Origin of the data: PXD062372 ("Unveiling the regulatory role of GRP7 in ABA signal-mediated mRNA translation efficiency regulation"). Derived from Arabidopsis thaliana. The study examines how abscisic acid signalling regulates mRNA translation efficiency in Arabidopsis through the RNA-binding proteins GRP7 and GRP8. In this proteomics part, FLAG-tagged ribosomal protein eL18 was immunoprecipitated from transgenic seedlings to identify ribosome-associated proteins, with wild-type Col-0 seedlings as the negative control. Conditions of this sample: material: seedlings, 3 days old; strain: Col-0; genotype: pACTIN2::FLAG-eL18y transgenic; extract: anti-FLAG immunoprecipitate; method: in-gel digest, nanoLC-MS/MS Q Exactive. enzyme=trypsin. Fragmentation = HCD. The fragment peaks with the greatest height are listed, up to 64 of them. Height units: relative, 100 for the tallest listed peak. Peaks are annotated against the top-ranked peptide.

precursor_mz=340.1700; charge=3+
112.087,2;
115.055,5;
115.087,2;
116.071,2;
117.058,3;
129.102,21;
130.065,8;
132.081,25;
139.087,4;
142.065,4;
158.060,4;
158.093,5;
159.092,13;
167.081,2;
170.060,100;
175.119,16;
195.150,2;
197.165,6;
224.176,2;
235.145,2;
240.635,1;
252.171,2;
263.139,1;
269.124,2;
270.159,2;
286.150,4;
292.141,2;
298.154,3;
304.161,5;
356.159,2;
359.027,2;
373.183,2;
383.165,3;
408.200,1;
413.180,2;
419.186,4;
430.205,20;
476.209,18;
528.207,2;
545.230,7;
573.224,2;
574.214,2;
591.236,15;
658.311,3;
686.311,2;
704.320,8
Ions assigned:
y4: 476.209
y1: 175.119
y5: 591.236
immonium W: 159.092
y6: 704.320
y2: 304.161
b2^2: 158.093
y3: 419.186
y2-H2O: 286.150
b2-NH3: 298.154
y5-H2O: 573.224
y5-NH3: 574.214
y6-H2O: 686.311
immonium R-NH3: 112.087
y7-NH3^2: 408.200
Peptide candidates:
#1 WKIDGS[+27.9949]ER (prob. 90%)
Chemical formula: C44H67N13O15
Precursor mass error: +0.2 ppm
Explained intensity: 29%
Cleavages seen: 6 of 7
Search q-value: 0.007
Neutral mass: 1017.488 Da